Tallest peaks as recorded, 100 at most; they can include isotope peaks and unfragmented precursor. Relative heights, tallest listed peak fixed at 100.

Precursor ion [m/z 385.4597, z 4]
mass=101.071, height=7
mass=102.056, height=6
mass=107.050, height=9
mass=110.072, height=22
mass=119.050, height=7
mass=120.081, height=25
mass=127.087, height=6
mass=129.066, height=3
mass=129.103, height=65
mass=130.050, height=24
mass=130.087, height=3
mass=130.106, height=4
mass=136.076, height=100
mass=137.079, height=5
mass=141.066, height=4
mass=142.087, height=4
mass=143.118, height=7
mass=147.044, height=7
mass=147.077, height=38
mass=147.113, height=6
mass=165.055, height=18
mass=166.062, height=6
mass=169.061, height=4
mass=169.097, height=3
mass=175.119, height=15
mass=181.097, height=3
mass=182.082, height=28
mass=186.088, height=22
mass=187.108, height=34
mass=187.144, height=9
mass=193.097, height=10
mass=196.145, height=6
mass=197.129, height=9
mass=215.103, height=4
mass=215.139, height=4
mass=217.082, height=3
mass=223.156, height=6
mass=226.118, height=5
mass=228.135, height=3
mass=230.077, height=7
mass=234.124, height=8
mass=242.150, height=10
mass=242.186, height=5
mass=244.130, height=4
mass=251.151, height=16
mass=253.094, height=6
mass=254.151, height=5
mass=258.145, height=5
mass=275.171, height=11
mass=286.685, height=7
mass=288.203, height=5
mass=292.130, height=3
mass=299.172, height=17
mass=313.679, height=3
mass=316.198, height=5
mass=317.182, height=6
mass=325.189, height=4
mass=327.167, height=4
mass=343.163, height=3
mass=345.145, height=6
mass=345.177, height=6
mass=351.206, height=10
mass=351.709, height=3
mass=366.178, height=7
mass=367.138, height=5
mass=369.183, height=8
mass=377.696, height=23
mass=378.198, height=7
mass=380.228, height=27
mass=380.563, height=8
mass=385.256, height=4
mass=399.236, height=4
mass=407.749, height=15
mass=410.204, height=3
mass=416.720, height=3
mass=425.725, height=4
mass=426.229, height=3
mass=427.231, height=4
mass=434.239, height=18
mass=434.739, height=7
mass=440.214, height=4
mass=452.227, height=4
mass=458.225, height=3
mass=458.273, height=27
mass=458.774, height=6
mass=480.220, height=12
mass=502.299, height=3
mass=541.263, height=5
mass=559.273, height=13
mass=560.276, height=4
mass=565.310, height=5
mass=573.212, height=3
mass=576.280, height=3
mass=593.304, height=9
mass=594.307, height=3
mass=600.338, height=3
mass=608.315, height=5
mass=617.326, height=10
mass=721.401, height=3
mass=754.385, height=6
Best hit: DVKDTILHDNLKQ
Confidence: 99%
PTMs: none | Molecular formula: C66H111N19O23 | Monoisotopic mass: 1537.8100 Da | Matched intensity: 31% | Bonds covered: 9 of 12 | Species: Homo sapiens | Measured neutral mass: 1537.810 Da
Peak identities: 101.071 immonium Q, 110.072 immonium H, 129.066 y(1)-H2O, 130.050 y(1)-NH3, 147.077 y(1), 187.108 a(2), 215.103 b(2), 258.145 y(2)-NH3, 275.171 y(2), 325.189 b(3)-H2O, 327.167 internal-KDT-H2O, 343.163 internal-DNL, 345.177 internal-KDT, 366.178 internal-LHD, 367.138 internal-HDN, 369.183 y(6)-NH3(2+), 377.696 y(6)(2+), 378.198 y(6)(2+) M+1, 425.725 y(7)-NH3(2+), 426.229 y(7)-NH3(2+) M+1, 434.239 y(7)(2+), 434.739 y(7)(2+) M+1, 440.214 b(4)-H2O, 458.225 b(4), 480.220 internal-LHDN, 502.299 y(4), 541.263 b(5)-H2O, 559.273 b(5), 560.276 b(5) M+1, 617.326 y(5), 754.385 y(6)

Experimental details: Taxon: Homo sapiens. The sample: material: bladder tissue; method: LC-MS/MS, Q Exactive HF. Spectra were acquired by HCD fragmentation.